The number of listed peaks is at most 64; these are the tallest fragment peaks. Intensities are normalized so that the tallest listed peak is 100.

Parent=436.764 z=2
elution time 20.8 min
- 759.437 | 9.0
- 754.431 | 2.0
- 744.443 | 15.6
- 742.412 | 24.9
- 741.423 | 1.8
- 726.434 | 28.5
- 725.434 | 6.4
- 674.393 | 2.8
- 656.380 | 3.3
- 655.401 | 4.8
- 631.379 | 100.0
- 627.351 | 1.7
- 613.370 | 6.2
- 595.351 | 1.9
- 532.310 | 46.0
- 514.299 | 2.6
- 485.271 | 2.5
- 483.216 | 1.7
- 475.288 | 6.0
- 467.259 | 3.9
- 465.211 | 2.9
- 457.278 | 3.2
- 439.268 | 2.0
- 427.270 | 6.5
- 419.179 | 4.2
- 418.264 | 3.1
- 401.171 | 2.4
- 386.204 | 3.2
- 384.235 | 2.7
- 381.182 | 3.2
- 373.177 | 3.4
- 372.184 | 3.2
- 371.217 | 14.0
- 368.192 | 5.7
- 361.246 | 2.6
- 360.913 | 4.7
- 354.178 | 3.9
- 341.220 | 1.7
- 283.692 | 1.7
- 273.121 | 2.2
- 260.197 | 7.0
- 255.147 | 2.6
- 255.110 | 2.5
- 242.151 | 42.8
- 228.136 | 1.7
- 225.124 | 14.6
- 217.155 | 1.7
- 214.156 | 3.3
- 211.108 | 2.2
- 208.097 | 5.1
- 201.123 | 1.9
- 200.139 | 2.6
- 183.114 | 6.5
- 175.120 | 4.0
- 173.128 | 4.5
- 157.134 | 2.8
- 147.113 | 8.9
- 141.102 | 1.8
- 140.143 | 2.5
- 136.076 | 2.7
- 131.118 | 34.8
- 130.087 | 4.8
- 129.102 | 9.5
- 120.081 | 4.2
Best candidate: LQVGGGTLK, probability 99%
Theoretical neutral mass: 871.5127 Da
Explained intensity: 61%
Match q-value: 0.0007
Precursor neutral mass: 871.513 Da
Stretches of unproven order: none
Peaks accounted for:
129.102  y1-H2O+
130.087  y1-NH3+
147.113  y1+
200.139  internal QV-CO
201.123  y4-NH3++
214.156  a2+
225.124  b2-NH3+
228.136  internal QV
242.151  b2+
260.197  y2+
273.121  internal GGGT
341.220  b3+
361.246  y3+
371.217  y8-H2O++
418.264  y4+
457.278  y5-H2O+
475.288  y5+
514.299  y6-H2O+
532.310  y6+
613.370  y7-H2O+
631.379  y7+
741.423  y8-H2O+
742.412  y8-NH3+
759.437  y8+

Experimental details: The protease here was trypsin. How were the spectra acquired? On LTQ Orbitrap Elite, using HCD.